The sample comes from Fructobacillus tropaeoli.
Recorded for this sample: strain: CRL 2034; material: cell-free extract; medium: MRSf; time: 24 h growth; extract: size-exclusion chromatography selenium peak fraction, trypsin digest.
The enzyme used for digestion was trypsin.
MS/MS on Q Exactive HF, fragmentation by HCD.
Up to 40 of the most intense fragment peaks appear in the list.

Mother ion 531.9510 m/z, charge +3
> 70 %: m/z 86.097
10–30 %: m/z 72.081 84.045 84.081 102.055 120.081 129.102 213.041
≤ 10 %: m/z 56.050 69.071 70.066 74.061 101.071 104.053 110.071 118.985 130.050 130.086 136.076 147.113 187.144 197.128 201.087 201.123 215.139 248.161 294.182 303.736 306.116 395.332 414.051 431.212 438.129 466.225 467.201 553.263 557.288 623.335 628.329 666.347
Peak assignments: 147.11 y(1), 74.06 y(1)++, 294.18 y(2), 623.34 y(5), 557.29 b(5), 628.33 b(6), 129.10 y(1)-H2O, 130.09 y(1)-NH3, 187.14 internal-LT-CO, 197.13 internal-LT-H2O, 201.09 internal-EA, 215.14 internal-LT, 431.21 internal-LTDT, 84.05 imm E-H2O, 84.08 imm K-NH3, 86.10 imm L/I, 102.06 imm E, 120.08 imm F
Ranking:
- KADLEAELTDTIFK (confidence 90%)
Modified residues: none
Molecular formula: C71H116N16O25
Precursor error: +0.9 ppm
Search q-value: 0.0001
Species: Fructobacillus tropaeoli
Neutral mass: 1592.831 Da